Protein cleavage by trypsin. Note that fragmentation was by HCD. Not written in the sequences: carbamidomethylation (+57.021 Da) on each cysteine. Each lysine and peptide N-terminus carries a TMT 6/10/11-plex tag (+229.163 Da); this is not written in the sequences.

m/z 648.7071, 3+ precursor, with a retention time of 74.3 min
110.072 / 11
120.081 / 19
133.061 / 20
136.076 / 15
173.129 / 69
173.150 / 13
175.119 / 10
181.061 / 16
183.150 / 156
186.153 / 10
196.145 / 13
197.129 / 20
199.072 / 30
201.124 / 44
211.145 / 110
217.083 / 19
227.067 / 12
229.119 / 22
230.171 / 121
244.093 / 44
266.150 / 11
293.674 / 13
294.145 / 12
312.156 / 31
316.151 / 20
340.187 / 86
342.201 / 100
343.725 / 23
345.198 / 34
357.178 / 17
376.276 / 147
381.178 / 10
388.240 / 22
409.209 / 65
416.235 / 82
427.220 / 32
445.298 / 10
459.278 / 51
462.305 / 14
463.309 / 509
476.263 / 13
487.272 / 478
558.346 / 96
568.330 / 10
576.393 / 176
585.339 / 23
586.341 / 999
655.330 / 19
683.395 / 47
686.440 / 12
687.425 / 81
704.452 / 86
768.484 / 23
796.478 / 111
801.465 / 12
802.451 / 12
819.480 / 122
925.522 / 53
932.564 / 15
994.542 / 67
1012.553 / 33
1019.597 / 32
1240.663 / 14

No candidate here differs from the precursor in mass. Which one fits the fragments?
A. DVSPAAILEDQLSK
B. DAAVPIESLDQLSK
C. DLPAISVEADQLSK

B, i.e. DAAVPIESLDQLSK. Count of matched b and y ions: 7 for A, 16 for B and 7 for C.

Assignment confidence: 0.99
Fragment annotation:
376.28 y1
463.31 y2
576.39 y3
704.45 y4
819.48 y5
932.56 y6
1019.60 y7
345.20 b1
416.24 b2
487.27 b3
586.34 b4
683.40 b5
796.48 b6
925.52 b7
1012.55 b8
1240.66 b10
445.30 y2-H2O
686.44 y4-H2O
687.43 y4-NH3
343.73 y4-H2O 2+
801.47 y5-H2O
802.45 y5-NH3
568.33 b4-H2O
994.54 b8-H2O
388.24 a2
459.28 a3
558.35 a4
768.48 a6
173.13 internal SL-CO
183.15 internal PI-CO
197.13 internal VP
199.07 internal ES-H2O
201.12 internal SL
211.15 internal PI
217.08 internal ES
229.12 internal LD
244.09 internal DQ
316.15 internal SLD
340.19 internal PIE
357.18 internal LDQ
427.22 internal PIES
655.33 internal PIESLD
230.17 whole tag